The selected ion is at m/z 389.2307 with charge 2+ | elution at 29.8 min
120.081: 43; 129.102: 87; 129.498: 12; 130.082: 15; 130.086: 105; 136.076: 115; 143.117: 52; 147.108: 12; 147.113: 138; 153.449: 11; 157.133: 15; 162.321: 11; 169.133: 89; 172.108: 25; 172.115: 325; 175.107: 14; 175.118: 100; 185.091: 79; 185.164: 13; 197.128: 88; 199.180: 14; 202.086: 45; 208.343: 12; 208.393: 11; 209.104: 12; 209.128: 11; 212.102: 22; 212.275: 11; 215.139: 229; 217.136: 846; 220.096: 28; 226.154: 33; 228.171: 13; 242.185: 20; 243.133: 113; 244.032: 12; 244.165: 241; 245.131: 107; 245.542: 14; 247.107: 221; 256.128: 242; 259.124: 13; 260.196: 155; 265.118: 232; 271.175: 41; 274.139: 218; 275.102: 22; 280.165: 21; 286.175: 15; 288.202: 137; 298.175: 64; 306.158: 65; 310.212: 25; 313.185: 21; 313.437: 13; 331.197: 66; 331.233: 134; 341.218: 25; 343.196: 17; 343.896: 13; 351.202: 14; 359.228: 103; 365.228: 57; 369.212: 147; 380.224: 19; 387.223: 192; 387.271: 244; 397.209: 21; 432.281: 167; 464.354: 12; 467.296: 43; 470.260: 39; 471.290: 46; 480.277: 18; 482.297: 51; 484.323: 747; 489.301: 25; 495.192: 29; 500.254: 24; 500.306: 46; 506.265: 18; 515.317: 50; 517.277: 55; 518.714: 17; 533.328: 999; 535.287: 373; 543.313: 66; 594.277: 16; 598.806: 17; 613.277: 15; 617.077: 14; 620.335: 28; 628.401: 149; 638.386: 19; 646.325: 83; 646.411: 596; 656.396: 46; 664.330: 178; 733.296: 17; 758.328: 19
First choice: MLTTAIK (almost certain)
PTMs: none | Chemical formula: C34H64N8O10S | Bond coverage: 6 of 6 | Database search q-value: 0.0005 | Protein's organism: Staphylococcus aureus | Measured neutral mass: 776.447 Da
Peak annotations: 147.113 [y1], 260.196 [y2], 331.233 [y3], 432.281 [y4], 533.328 [y5], 646.411 [y6], 245.131 [b2], 129.102 [y1-H2O], 130.086 [y1-NH3], 242.185 [y2-H2O], 515.317 [y5-H2O], 628.401 [y6-H2O], 500.254 [b5-H2O], 217.136 [a2], 380.224 [prec-H2O 2+], 256.128 [TTA-H2O internal], 274.139 [TTA internal], 286.175 [TAI internal], 387.223 [LTTA internal]

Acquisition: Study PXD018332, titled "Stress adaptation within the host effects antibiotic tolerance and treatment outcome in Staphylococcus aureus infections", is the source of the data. Source organism: Staphylococcus aureus. Sample conditions: extract: insoluble protein fraction, trypsin digest. The proteins had been digested by trypsin. The instrument used was Q Exactive.